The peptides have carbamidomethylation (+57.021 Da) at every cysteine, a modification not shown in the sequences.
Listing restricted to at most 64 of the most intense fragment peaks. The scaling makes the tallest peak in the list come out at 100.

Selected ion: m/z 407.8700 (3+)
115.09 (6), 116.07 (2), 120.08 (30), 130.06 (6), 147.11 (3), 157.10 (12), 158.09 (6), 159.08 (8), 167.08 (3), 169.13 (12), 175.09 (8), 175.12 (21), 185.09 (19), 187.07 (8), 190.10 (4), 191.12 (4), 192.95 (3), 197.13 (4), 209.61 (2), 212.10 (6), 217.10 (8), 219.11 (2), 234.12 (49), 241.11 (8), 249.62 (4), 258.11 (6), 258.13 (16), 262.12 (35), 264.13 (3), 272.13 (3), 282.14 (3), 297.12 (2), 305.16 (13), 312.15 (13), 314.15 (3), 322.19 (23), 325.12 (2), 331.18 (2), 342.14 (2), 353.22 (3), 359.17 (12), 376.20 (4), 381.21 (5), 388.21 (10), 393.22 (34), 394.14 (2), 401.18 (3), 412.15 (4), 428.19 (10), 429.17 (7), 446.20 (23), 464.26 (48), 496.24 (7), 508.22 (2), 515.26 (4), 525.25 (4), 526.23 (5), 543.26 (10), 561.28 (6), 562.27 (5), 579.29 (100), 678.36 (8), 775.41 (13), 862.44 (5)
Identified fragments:
  175.12 y1 +R
  322.19 y2 +F
  393.22 y3 +A
  464.26 y4 +A
  579.29 y5 +D
  678.36 y6 +V
  775.41 y7 +P
  388.21 y7 2+
  862.44 y8 +S
  262.12 b2 +NF
  359.17 b3 +P
  446.20 b4 +S
  543.26 b5 +P
  158.09 y1-NH3
  305.16 y2-NH3
  376.20 y3-NH3
  561.28 y5-H2O
  562.27 y5-NH3
  342.14 b3-NH3
  428.19 b4-H2O
  429.17 b4-NH3
  525.25 b5-H2O
  526.23 b5-NH3
  234.12 a2
  331.18 a3
  515.26 a5
  157.10 PS-CO internal
  159.08 DA-CO internal
  167.08 PS-H2O internal
  169.13 PV-CO internal
  185.09 PS internal
  187.07 DA internal
  191.12 AF-CO internal
  197.13 PV internal
  219.11 AF internal
  258.11 DAA internal
  264.13 PSP-H2O internal
  282.14 PSP internal
  312.15 PVD internal
  381.21 PSPV internal
  496.24 PSPVD internal
  120.08 immonium F
Suggested sequence: NFPSPVDAAFR with an M+1 precursor - strong
PTMs: none | Theoretical neutral mass: 1219.5986 Da | Share of listed intensity explained: 86% | Bonds covered: 9 of 10 | Taxon: Homo sapiens | Observed mass: 1220.588 Da (M+1 peak)

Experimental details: Organism(s): Homo sapiens. The peptides come from proteins digested with trypsin. Precursor fragmentation: HCD.